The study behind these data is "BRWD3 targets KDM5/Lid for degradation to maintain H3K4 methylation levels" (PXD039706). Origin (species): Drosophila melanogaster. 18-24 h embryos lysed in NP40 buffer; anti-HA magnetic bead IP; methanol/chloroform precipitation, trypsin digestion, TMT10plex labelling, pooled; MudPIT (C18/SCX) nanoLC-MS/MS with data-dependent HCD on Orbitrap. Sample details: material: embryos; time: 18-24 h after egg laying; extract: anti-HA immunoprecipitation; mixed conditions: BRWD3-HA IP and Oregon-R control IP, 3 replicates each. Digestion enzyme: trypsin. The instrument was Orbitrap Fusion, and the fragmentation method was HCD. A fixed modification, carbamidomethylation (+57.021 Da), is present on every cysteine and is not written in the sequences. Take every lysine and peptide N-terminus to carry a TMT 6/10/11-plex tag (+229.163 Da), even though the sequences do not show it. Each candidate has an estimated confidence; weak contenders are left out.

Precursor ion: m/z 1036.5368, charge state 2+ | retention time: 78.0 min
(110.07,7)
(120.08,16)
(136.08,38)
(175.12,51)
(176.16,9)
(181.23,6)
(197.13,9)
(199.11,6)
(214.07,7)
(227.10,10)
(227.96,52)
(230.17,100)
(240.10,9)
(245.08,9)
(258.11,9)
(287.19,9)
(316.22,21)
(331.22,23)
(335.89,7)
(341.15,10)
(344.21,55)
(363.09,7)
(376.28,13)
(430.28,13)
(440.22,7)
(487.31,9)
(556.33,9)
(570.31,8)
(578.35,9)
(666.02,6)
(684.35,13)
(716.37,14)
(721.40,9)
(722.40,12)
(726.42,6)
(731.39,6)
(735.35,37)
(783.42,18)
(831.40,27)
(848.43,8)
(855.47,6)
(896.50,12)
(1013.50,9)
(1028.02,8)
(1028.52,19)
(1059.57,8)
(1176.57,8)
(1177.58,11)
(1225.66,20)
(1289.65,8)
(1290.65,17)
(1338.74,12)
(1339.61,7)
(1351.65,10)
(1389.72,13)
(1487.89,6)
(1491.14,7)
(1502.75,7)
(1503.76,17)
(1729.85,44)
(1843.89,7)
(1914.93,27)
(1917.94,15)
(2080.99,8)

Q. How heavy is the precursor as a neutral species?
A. M = (m/z − 1.00728) × 2 = 2071.059 Da.

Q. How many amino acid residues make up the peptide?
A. Residue count: 15.

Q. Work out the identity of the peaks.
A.
- y1, 175.12
- y6, 721.40
- y8, 1013.50
- y9, 1176.57
- y10, 1289.65
- y12, 1502.75
- b1, 344.21
- b3, 570.31
- b4, 684.35
- b5, 783.42
- b6, 896.50
- b7, 1059.57
- b9, 1351.65
- a1, 316.22
- precursor-NH3++, 1028.02
- int. PEN, 341.15
- int. LYY, 440.22
- immonium Y, 136.08
- cleaved tag, 230.17
- y9 iso1, 1177.58

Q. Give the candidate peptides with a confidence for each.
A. NPENVLYYEQYIAAR
ID confidence: very high, 99%

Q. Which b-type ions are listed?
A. b1, b3, b4, b5, b6, b7 and b9.